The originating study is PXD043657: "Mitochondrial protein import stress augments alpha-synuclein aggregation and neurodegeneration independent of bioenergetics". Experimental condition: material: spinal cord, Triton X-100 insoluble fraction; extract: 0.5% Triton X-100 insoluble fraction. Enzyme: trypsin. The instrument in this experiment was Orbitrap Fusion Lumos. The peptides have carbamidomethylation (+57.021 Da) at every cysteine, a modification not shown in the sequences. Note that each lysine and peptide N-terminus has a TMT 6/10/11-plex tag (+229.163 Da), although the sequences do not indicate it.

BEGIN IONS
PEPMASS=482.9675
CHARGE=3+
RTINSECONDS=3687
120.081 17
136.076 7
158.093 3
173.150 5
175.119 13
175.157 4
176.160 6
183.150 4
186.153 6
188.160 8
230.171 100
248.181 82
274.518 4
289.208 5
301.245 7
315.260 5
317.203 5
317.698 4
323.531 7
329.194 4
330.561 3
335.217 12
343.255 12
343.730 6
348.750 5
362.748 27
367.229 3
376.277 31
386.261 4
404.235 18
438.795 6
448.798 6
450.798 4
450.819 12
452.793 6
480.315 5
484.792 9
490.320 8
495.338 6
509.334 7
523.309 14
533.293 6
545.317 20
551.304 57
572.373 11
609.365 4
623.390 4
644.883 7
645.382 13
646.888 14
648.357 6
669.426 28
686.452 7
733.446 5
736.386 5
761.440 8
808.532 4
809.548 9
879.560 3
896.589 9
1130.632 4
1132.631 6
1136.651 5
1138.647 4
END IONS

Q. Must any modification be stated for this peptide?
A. Nope.

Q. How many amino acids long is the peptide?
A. 9 amino acid residues.

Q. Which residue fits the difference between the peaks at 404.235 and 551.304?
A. A residue mass of 147.068, that of phenylalanine (F), matches the observed gap of 147.069.

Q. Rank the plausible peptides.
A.
1) SSFPLPGRK, probability 99%

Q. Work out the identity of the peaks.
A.
* 120.081 = F immonium
* 230.171 = whole tag
* 289.208 = a1
* 317.203 = b1
* 335.217 = y4-17^2
* 343.730 = y4^2
* 376.277 = y1
* 404.235 = b2
* 448.798 = y6^2
* 523.309 = a3
* 533.293 = b3-18
* 551.304 = b3
* 572.373 = y3-17
* 648.357 = b4
* 669.426 = y4-17
* 686.452 = y4
* 733.446 = a5
* 761.440 = b5
* 879.560 = y6-17
* 896.589 = y6

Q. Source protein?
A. NF-kappa-B inhibitor-interacting Ras-like protein 1 (Nkiras1, Q8CEC5), residues 175 to 183.

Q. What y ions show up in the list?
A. y1, y4 and y6.

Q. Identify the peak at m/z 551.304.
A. m/z 551.304 = b3; the first 3 residues (SSF), charge 1+.